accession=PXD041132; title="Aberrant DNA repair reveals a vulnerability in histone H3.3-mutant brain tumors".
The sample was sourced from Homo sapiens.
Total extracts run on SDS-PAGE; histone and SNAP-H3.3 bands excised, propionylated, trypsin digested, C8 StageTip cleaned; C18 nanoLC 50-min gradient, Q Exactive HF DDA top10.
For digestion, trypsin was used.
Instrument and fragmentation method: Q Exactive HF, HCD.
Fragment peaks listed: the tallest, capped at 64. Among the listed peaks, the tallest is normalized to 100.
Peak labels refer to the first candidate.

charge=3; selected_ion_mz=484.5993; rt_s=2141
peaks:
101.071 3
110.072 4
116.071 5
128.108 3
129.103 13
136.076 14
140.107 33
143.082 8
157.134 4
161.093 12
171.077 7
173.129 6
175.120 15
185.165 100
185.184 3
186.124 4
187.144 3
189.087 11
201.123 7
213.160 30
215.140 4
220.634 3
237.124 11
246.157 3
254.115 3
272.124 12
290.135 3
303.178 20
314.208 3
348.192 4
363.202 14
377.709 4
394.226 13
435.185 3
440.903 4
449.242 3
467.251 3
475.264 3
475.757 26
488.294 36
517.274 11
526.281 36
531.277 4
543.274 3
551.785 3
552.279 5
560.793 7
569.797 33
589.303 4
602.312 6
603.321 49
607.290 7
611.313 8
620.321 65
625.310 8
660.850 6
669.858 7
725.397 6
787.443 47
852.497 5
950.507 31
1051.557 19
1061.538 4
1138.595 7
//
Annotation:
- y1+ +R, 175.120
- y2+ +A, 246.157
- y3+ +G, 303.178
- y5+ +GK, 488.294
- y6+ +D, 603.321
- y7+ +K(+56.03), 787.443
- y7++, 394.226
- y8+ +Y, 950.507
- y8++, 475.757
- y9+ +T, 1051.557
- y9++, 526.281
- y10+ +S, 1138.595
- y10++, 569.797
- y11++ +T, 620.321
- y12++ +V, 669.858
- b2+ +IV, 213.160
- b3+ +T, 314.208
- y9-H2O++, 517.274
- y10-H2O++, 560.793
- y11-H2O++, 611.313
- y12-H2O++, 660.850
- a2+, 185.165
- int TS-CO, 161.093
- int TS-H2O, 171.077
- int VT-CO, 173.129
- int GK, 186.124
- int TS, 189.087
- int VT, 201.123
- int TST-H2O, 272.124
- int TST, 290.135
- int YK(+56.03), 348.192
- int TYK(+56.03), 449.242
- imm(Y), 136.076
Peptide call: IVTSTYK(+56.03)DGKGAR
Assignment confidence: very likely
Lower-ranked matches: none in contention
PTMs: propionylation on K7 | Precursor mass error: -1.3 ppm | Bond coverage: 11 of 12 | From protein: Cathepsin Z (CTSZ, Q9UBR2) | Organism: Homo sapiens | Neutral mass: 1450.776 Da | Order not fixed by the main ion series: G9-K10